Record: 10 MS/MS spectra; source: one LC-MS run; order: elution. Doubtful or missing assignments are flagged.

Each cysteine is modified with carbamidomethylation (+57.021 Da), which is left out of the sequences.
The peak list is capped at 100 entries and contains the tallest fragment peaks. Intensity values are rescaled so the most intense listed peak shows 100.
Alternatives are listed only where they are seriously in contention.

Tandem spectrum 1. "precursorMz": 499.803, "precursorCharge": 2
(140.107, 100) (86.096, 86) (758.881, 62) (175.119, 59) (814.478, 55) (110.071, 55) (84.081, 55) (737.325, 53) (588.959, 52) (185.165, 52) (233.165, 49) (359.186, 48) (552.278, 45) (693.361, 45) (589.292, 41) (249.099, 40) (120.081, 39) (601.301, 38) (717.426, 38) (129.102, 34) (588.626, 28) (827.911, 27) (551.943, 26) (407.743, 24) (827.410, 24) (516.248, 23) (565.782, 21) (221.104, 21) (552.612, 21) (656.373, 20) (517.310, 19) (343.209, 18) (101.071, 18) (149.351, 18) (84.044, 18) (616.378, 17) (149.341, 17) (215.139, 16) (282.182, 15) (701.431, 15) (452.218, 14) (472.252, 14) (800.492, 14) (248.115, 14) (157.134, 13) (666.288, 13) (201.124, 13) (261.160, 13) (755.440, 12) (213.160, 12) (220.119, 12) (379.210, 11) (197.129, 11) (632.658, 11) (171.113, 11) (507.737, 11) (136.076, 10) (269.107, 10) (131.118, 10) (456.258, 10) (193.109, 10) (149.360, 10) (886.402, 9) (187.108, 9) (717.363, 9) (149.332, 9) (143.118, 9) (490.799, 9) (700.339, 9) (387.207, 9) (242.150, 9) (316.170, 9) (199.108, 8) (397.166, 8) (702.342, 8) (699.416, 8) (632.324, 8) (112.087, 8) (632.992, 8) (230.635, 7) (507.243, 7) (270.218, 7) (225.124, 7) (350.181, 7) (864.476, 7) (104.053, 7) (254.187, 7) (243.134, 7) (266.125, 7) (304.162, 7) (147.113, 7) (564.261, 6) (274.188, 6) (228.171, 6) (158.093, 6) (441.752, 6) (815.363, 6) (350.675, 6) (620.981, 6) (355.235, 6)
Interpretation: not identified
Precursor neutral mass: 997.591 Da

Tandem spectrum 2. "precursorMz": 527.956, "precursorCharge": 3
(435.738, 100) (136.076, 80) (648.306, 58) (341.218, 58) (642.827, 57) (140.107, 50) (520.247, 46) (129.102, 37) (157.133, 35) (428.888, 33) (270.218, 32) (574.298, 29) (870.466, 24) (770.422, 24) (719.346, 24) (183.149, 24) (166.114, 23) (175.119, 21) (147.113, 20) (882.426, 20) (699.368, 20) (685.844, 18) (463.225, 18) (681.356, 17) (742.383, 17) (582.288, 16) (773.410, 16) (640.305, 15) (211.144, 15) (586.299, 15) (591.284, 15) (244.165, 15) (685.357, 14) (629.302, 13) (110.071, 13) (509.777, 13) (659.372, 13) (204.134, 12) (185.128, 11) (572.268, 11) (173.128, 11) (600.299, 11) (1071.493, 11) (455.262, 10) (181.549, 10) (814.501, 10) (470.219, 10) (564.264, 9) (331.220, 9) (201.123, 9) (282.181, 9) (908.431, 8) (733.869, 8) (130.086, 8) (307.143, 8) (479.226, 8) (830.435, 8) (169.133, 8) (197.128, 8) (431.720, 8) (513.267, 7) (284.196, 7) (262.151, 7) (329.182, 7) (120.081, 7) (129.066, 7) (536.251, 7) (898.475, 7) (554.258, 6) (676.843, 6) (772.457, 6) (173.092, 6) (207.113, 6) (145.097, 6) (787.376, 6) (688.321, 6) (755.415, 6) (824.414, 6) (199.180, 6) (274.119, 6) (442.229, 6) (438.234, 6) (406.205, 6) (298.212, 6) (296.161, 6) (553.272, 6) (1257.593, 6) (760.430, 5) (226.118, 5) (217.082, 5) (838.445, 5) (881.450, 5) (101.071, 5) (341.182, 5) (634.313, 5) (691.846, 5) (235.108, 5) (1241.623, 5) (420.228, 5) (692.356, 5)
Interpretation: K(prop)LHELTVMQDRR (confidence 65%)
Precursor neutral mass: 1580.846 Da
Marked peaks: 101.071 = Q immonium, 110.071 = H immonium, 157.133 = a1, 166.114 = y2++, 175.119 = y1, 270.218 = a2, 298.212 = b2, 331.220 = y2, 428.888 = y10+++, 509.777 = y8++, 634.313 = y10-NH3++, 642.827 = y10++, 688.321 = y5-NH3, 699.368 = y11++, 760.430 = b6-H2O

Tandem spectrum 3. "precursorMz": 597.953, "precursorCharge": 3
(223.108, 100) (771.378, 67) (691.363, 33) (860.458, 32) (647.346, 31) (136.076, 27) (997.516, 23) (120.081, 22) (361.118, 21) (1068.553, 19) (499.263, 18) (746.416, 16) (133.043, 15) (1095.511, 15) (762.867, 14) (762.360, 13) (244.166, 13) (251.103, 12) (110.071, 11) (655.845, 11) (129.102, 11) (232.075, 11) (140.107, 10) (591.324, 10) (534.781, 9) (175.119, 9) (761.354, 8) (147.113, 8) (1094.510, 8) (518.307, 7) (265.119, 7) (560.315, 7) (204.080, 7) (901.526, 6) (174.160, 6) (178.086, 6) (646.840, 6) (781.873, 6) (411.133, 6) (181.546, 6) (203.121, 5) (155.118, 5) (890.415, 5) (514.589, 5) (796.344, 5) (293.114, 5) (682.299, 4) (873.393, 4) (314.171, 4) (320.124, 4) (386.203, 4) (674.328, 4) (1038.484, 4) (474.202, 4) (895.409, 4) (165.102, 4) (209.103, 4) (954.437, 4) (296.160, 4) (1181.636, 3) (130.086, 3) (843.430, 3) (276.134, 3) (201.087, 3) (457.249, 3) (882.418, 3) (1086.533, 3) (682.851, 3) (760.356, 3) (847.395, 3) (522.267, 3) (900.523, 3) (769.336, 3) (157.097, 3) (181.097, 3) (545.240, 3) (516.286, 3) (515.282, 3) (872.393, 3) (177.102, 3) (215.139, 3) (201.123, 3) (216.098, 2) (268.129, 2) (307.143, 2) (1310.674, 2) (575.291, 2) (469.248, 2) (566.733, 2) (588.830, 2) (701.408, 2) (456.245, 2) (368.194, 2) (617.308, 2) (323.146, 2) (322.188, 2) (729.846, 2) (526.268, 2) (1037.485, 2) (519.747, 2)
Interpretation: SYCAEIAHNVSSK(prop)NR (confidence 80%)
Precursor neutral mass: 1790.837 Da
Marked peaks: 110.071 = H immonium, 133.043 = C(cam) immonium, 136.076 = Y immonium, 175.119 = y1, 201.087 = int. AE, 204.080 = int. CA-CO, 209.103 = int. AH, 223.108 = a2, 232.075 = int. CA, 251.103 = b2, 296.160 = int. AEI-H2O, 314.171 = int. AEI, 322.188 = int. IAH, 323.146 = int. AHN, 361.118 = int. CAE, 368.194 = int. SK(prop)N-H2O, 386.203 = int. SK(prop)N, 411.133 = b3, 474.202 = int. CAEI, 499.263 = y8++, 514.589 = y13+++, 526.268 = y9-NH3++, 534.781 = y9++, 560.315 = y4, 591.324 = y10++, 646.840 = y11-H2O++, 647.346 = y5, 655.845 = y11++, 682.851 = y12-NH3++, 691.363 = y12++, 746.416 = y6, 762.867 = y13-NH3++, 771.378 = y13++, 843.430 = y7-NH3, 860.458 = y7, 997.516 = y8, 1068.553 = y9, 1181.636 = y10, 1310.674 = y11

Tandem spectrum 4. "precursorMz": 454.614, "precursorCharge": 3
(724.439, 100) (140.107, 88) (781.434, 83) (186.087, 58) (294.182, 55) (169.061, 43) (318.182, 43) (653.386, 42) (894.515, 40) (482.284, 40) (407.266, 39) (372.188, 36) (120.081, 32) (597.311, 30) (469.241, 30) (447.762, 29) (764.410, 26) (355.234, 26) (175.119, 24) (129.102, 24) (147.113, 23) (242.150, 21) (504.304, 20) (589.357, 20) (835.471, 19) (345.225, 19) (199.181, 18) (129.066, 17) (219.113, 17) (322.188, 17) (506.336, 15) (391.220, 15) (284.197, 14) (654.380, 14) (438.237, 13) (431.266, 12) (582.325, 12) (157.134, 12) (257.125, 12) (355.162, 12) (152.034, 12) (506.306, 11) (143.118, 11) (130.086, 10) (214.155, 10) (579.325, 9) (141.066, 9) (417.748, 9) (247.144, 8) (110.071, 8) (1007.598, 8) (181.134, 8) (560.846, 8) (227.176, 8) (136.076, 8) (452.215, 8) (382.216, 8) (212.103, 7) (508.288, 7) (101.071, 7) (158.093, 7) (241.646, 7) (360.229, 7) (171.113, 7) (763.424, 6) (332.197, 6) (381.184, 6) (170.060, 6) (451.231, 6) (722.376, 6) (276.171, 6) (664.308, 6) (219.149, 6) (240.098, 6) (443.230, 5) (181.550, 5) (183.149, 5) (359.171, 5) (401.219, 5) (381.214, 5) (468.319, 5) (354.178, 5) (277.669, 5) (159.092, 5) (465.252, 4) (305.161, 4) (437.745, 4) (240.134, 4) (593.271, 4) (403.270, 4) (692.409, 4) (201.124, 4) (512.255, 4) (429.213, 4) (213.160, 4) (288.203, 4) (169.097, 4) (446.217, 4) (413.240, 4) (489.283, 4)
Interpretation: K(prop)GLILK(prop)DHGIR (confidence 90%)
Precursor neutral mass: 1360.820 Da
Marked peaks: 110.071 = H immonium, 157.134 = a1, 158.093 = y1-NH3, 175.119 = y1, 214.155 = a2, 241.646 = y4++, 242.150 = b2, 284.197 = int. GLI, 288.203 = y2, 345.225 = y3, 355.234 = b3, 382.216 = y6-H2O++, 391.220 = y6++, 413.240 = int. LK(prop)D, 447.762 = y7++, 468.319 = b4, 482.284 = y4, 504.304 = y8++, 560.846 = y9++, 589.357 = y10++, 597.311 = y5, 763.424 = y6-H2O, 764.410 = y6-NH3, 781.434 = y6, 894.515 = y7, 1007.598 = y8

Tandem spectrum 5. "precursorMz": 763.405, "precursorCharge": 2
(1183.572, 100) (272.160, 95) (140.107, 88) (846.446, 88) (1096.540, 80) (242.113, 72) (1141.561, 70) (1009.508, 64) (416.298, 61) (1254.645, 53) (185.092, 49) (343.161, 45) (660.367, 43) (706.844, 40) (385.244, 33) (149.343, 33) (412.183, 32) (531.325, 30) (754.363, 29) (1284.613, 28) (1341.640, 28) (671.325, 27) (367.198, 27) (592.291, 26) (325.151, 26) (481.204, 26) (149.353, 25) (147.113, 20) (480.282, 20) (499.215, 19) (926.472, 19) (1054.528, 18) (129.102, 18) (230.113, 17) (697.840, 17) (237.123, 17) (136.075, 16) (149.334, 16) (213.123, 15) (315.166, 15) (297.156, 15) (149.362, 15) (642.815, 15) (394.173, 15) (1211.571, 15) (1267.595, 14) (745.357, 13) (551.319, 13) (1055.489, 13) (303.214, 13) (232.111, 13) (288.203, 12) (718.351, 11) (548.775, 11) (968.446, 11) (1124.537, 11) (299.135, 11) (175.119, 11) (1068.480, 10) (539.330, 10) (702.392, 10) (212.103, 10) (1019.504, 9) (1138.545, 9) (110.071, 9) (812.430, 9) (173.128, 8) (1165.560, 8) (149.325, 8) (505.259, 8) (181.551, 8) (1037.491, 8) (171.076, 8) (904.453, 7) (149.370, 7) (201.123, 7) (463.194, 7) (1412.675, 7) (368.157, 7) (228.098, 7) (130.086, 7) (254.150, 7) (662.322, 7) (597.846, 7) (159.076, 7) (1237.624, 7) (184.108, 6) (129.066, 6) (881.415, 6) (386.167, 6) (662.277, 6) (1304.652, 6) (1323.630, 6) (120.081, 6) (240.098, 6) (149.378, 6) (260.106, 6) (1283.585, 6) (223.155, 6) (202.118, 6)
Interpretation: SK(prop)LSQNNFALGYK (confidence 90%)
Precursor neutral mass: 1524.795 Da
Marked peaks: 120.081 = F immonium, 129.102 = y1-H2O, 130.086 = y1-NH3, 136.075 = Y immonium, 147.113 = y1, 254.150 = b2-H2O, 272.160 = b2, 367.198 = y3, 385.244 = b3, 480.282 = y4, 551.319 = y5, 812.430 = y7, 926.472 = y8, 1054.528 = y9, 1124.537 = y10-NH3, 1141.561 = y10, 1237.624 = y11-NH3, 1254.645 = y11

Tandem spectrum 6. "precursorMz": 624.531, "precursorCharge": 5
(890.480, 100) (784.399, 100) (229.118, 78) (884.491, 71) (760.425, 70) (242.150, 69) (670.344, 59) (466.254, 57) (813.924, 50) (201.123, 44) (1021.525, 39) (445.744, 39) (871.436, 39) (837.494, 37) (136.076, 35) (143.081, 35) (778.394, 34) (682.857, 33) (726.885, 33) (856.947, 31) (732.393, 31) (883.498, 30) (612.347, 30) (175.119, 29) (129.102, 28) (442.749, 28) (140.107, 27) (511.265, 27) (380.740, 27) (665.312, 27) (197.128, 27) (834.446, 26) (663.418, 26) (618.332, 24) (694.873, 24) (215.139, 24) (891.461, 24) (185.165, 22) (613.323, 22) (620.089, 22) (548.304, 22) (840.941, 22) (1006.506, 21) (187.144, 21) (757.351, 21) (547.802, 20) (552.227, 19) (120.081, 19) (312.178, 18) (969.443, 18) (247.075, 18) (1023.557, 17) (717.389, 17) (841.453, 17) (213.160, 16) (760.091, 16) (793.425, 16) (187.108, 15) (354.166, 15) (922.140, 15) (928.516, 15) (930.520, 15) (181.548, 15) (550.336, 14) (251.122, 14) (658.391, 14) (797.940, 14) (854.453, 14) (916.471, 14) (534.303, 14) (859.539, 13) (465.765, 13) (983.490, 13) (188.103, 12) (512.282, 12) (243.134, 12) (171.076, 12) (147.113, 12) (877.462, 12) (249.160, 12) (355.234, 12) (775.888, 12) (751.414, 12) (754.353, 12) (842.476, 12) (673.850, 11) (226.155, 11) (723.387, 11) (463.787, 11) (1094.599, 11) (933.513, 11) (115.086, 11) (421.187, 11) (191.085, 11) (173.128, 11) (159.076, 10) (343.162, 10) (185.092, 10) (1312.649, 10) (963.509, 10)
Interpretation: AAVLGEN(deam)GRVLAGQTLDINMAGEPKPDRPK (confidence 85%)
Precursor neutral mass: 3117.619 Da
Marked peaks: 115.086 = a2, 129.102 = y1-H2O, 143.081 = b2, 147.113 = y1, 226.155 = y2-H2O, 242.150 = b3, 343.162 = int. DIN, 355.234 = b4, 512.282 = y9++, 547.802 = y10++, 548.304 = y10++ isotope, 612.347 = y5, 613.323 = y11++, 670.344 = y12++, 726.885 = y13++, 775.888 = y14-NH3++, 784.399 = y14++, 837.494 = y7, 840.941 = y15++, 890.480 = b18++, 891.461 = y16++, 922.140 = y26+++, 1023.557 = y9, 1094.599 = y10

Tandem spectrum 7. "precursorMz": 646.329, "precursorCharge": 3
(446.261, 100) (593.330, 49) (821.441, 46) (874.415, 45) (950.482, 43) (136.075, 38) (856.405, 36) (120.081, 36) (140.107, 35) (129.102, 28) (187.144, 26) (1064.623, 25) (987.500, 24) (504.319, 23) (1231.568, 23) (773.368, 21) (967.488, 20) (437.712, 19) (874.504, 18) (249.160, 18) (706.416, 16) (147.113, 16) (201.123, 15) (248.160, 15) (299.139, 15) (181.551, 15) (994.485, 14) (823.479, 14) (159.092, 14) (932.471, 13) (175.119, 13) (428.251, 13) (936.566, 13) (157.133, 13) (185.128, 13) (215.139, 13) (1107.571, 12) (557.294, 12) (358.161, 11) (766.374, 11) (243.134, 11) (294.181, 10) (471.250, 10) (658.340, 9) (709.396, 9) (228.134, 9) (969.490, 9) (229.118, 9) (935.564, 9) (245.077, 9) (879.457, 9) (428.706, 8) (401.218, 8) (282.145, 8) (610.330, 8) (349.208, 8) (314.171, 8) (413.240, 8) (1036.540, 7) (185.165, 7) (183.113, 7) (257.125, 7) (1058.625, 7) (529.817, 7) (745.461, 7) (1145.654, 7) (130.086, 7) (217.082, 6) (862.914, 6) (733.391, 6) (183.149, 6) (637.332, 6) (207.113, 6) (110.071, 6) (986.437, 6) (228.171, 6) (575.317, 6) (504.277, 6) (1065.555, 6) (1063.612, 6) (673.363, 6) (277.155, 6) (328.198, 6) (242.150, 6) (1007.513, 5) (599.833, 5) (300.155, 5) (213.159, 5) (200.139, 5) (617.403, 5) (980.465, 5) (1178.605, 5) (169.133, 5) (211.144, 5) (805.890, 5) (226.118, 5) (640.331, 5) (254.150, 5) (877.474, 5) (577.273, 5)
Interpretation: K(prop)DEKTDTLEDLFPTTK (confidence 65%) or KDEK(prop)TDTLEDLFPTTK (confidence 20%)
Precursor neutral mass: 1935.965 Da
Marked peaks, taking the likeliest candidate: 120.081 = F immonium, 129.102 = y1-H2O, 130.086 = y1-NH3, 147.113 = y1, 157.133 = a1, 187.144 = int. TL-CO, 201.123 = int. DL-CO, 215.139 = int. TL, 217.082 = int. TD, 229.118 = int. DL, 243.134 = int. LE, 245.077 = int. DE, 248.160 = y2, 282.145 = b2-H2O, 300.155 = b2, 349.208 = y3, 358.161 = int. LED, 428.251 = y4-H2O, 428.706 = b7-H2O++, 437.712 = b7++, 446.261 = y4, 557.294 = b4, 575.317 = y5-H2O, 593.330 = y5, 658.340 = b5, 706.416 = y6, 773.368 = b6, 821.441 = y7, 856.405 = b7-H2O, 874.415 = b7, 932.471 = y8-H2O, 950.482 = y8, 969.490 = b8-H2O, 987.500 = b8, 1231.568 = b10

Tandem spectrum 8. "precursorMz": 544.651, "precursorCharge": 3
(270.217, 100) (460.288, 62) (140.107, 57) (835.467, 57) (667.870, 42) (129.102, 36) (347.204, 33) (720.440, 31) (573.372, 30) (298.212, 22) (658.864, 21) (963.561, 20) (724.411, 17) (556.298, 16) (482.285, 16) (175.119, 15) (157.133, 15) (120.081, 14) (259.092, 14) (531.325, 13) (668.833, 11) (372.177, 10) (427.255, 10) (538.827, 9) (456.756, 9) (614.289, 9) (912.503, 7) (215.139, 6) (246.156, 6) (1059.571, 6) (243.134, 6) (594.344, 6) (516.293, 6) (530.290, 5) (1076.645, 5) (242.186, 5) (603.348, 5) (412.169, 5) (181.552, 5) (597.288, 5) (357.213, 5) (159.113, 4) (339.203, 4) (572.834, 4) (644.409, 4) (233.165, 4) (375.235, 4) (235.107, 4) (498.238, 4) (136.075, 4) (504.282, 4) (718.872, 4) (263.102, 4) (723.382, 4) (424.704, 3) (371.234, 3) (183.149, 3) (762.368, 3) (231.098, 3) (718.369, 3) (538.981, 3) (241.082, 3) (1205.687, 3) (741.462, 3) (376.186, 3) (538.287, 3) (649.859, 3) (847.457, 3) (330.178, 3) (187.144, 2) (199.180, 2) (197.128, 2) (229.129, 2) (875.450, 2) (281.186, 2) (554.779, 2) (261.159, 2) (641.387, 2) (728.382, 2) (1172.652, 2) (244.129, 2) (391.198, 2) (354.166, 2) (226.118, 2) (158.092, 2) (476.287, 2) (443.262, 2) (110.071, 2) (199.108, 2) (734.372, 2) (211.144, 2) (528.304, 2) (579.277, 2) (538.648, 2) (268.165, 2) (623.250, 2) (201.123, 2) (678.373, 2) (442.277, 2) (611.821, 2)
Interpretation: K(prop)IEEIKDFLLTAR (confidence 90%)
Precursor neutral mass: 1630.931 Da
Marked peaks: 120.081 = F immonium, 157.133 = a1, 158.092 = y1-NH3, 175.119 = y1, 187.144 = int. LT-CO, 197.128 = int. LT-H2O, 215.139 = int. LT, 229.129 = y2-NH3, 231.098 = int. EE-CO, 233.165 = int. FL-CO, 235.107 = int. DF-CO, 241.082 = int. EE-H2O, 242.186 = int. IK, 243.134 = int. IE, 244.129 = int. KD, 246.156 = y2, 259.092 = int. EE, 261.159 = int. FL, 263.102 = int. DF, 270.217 = a2, 281.186 = b2-NH3, 298.212 = b2, 330.178 = y3-NH3, 347.204 = y3, 354.166 = int. IEE-H2O, 357.213 = int. IKD, 372.177 = int. IEE, 376.186 = int. DFL, 391.198 = int. KDF, 427.255 = b3, 442.277 = y4-H2O, 443.262 = y4-NH3, 456.756 = b7++, 460.288 = y4, 482.285 = y8++, 504.282 = int. IKDF, 528.304 = a4, 530.290 = b8++, 538.287 = b4-H2O, 538.648 = precursor-H2O+++, 538.827 = y9++, 538.981 = precursor-H2O+++ isotope, 556.298 = b4, 573.372 = y5, 594.344 = y10-H2O++, 603.348 = y10++, 658.864 = y11-H2O++, 667.870 = y11++, 720.440 = y6, 724.411 = y12++, 835.467 = y7, 912.503 = b7, 963.561 = y8, 1059.571 = b8, 1076.645 = y9, 1172.652 = b9, 1205.687 = y10

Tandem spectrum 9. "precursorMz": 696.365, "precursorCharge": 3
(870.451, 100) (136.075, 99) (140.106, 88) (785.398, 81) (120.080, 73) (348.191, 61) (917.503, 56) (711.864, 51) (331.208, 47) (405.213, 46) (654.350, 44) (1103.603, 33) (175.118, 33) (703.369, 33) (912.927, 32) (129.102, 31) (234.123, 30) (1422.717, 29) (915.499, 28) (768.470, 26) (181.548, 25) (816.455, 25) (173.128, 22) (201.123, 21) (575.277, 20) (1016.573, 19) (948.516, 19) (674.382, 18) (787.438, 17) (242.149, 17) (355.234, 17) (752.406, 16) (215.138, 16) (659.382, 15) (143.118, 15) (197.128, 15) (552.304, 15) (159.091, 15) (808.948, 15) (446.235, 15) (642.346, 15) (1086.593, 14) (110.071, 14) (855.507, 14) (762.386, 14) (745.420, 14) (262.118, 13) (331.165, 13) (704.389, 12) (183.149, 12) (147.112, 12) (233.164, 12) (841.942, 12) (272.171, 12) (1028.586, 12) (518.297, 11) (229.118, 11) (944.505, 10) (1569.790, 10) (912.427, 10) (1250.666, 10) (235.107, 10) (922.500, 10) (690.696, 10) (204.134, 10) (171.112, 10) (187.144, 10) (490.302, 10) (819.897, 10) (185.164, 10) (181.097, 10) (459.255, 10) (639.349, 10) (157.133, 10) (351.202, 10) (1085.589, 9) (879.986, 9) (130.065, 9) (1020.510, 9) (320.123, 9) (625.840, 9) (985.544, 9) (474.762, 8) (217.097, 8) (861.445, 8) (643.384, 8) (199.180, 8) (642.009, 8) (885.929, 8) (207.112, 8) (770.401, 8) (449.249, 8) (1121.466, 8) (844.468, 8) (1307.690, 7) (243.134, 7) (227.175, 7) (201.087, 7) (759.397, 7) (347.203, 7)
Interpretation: YK(prop)GIFN(deam)GFSVTLKEDGVR (confidence 90%)
Precursor neutral mass: 2086.073 Da
Marked peaks: 120.080 = F immonium, 136.075 = Y immonium, 143.118 = int. GI-CO, 171.112 = int. GI, 173.128 = int. VT-CO, 175.118 = y1, 187.144 = int. TL-CO, 197.128 = int. TL-H2O, 201.123 = int. VT, 207.112 = int. FS-CO, 215.138 = int. TL, 217.097 = int. FS-H2O, 235.107 = int. FS, 242.149 = int. K(prop)G, 320.123 = int. FN(deam)G, 331.165 = b2-NH3, 331.208 = y3, 348.191 = b2, 355.234 = int. K(prop)GI, 405.213 = b3, 446.235 = y4, 459.255 = y8++, 490.302 = a4, 518.297 = b4, 552.304 = y10++, 575.277 = y5, 625.840 = y11++, 642.009 = y17+++, 642.346 = y17+++ isotope, 654.350 = y12++, 703.369 = y6, 711.864 = y13++, 762.386 = b6-H2O, 785.398 = y14++, 816.455 = y7, 841.942 = y15++, 861.445 = y16-H2O++, 870.451 = y16++, 917.503 = y8, 1016.573 = y9, 1085.589 = y10-H2O, 1103.603 = y10, 1250.666 = y11, 1307.690 = y12, 1422.717 = y13, 1569.790 = y14

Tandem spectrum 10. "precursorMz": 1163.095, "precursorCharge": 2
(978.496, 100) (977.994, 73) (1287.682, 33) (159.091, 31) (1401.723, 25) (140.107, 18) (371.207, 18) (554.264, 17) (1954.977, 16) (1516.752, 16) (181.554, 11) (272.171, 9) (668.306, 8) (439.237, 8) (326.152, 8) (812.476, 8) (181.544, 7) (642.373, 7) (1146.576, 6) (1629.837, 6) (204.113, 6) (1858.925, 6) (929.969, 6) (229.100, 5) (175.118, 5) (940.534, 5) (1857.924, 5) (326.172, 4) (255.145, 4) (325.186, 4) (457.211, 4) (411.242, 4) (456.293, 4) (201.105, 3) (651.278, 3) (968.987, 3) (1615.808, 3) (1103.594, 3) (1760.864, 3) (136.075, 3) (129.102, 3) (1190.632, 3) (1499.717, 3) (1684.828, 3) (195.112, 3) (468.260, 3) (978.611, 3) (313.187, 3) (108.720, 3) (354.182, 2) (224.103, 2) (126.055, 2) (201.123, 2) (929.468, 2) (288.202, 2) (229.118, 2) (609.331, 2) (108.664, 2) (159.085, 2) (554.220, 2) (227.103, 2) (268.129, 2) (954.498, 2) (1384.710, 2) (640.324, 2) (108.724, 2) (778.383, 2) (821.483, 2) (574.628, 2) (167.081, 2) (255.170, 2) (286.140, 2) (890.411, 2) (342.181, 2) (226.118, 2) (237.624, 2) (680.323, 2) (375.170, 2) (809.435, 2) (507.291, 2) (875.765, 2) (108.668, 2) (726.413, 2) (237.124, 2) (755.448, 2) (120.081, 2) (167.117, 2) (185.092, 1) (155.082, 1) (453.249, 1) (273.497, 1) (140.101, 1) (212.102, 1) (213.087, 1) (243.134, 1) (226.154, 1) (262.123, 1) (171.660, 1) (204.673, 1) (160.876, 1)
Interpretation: WK(prop)PPMIDNPSYQGIWK(prop)PR (confidence 90%)
Precursor neutral mass: 2324.175 Da
Marked peaks: 136.075 = Y immonium, 159.091 = W immonium, 167.081 = int. PS-H2O, 167.117 = int. PP-CO, 175.118 = y1, 185.092 = int. PS, 195.112 = int. PP, 201.105 = int. PM-CO, 201.123 = int. ID-CO, 212.102 = int. NP, 229.100 = int. PM, 229.118 = int. ID, 255.145 = y2-NH3, 272.171 = y2, 326.152 = int. PPM, 342.181 = int. PMI, 354.182 = b2-NH3, 371.207 = b2, 439.237 = int. PPMI, 456.293 = y3, 457.211 = int. PMID, 468.260 = b3, 554.264 = int. PPMID, 642.373 = y4, 668.306 = int. PPMIDN, 755.448 = y5, 809.435 = b6, 812.476 = y6, 929.468 = y15++, 940.534 = y7, 968.987 = y16-H2O++, 977.994 = y16++, 978.496 = y16++ isotope, 1103.594 = y8, 1190.632 = y9, 1287.682 = y10, 1384.710 = y11-NH3, 1401.723 = y11, 1499.717 = y12-NH3, 1516.752 = y12, 1629.837 = y13, 1760.864 = y14, 1857.924 = y15, 1858.925 = y15 isotope, 1954.977 = y16

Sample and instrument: The study's record names Escherichia coli and Homo sapiens. Recorded for this sample: strain: A549; material: cells; treatment: 4% formaldehyde fixation; dose: 1 mM labeling reagent; time: 30 min labeling; medium: Ham's F-12K with 10% FBS. Enzymatic digestion was performed using trypsin. MS instrument: Orbitrap Eclipse | fragmentation: HCD.